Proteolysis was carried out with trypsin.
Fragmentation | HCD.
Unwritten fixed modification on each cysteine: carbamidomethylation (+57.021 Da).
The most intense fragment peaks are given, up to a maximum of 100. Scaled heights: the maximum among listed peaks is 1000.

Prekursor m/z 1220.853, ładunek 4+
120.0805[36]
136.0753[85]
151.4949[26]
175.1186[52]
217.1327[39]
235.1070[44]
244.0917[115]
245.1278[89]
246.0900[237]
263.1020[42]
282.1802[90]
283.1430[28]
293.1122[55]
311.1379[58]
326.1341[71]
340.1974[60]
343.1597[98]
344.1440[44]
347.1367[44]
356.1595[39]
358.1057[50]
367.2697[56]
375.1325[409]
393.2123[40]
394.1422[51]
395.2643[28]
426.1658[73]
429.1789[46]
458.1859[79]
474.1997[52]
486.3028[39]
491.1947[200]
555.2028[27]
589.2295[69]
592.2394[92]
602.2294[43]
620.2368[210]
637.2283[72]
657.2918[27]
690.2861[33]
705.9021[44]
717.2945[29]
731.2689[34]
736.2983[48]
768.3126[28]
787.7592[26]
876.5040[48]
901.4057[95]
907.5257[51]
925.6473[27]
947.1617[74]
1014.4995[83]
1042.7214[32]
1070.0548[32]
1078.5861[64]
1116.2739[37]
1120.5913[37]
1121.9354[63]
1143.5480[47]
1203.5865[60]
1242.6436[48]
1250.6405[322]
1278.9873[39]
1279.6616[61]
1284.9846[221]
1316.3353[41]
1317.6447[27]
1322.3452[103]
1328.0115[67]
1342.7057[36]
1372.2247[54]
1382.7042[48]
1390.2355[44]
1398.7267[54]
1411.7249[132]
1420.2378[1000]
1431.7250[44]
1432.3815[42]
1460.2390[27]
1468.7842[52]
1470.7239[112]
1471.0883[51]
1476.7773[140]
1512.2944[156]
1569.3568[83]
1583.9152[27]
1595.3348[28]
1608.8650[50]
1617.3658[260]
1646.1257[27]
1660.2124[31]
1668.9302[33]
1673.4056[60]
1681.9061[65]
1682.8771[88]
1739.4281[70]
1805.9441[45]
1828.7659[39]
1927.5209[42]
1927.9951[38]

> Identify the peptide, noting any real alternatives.
MNEVDFYEPFMDEPIAIPNKPYTEEELVEFVKEHQRPTLR
How sure: 0.90

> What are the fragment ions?
y23 2+	1420.2378
b3	375.1325
y20 2+	1250.6405
y27 2+	1617.3658
b2	246.0900
y32 3+	1284.9846
int. PFMDE	620.2368
int. PFMD	491.1947
y25 2+	1512.2944
y24 2+	1476.7773
y23-NH3 2+	1411.7249
int. NE	244.0917
int. NEV	343.1597
int. PIA	282.1802
int. PF	245.1278
imm. Y	136.0753
int. NEVD	458.1859
y23 3+	947.1617
int. DFY	426.1658
int. EVD-H2O	326.1341
y29 2+	1739.4281
b5	589.2295
y33 3+	1328.0115
y28 2+	1681.9061
y27 3+	1078.5861
y28-NH3 2+	1673.4056
int. PNK	340.1974
int. FY	311.1379
int. YE	293.1122
b4	474.1997
y1	175.1186
int. FMD	394.1422
y7	907.5257
b3-NH3	358.1057
y27-NH3 2+	1608.8650
y14 2+	876.5040
b6	736.2983
int. EVD	344.1440
int. DF-CO	235.1070
a3	347.1367
y11 2+	705.9021
int. DF	263.1020
int. PF-CO	217.1327
y4	486.3028
y18 2+	1120.5913
imm. F	120.0805
y17 2+	1070.0548
int. PFMDEP	717.2945
int. PIAI	395.2643
int. FY-CO	283.1430

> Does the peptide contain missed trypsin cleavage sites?
The count is 1, after K32.